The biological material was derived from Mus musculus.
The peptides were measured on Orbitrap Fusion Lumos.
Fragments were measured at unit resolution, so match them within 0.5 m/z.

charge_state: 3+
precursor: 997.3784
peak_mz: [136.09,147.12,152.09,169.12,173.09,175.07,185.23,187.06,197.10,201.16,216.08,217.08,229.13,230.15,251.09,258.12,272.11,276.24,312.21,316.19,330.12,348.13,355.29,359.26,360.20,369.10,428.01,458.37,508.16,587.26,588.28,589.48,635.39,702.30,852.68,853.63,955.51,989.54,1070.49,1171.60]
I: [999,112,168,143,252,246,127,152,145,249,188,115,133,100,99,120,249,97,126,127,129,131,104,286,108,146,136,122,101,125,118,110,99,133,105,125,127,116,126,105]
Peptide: no confident match
Observed mass: 2989.113 Da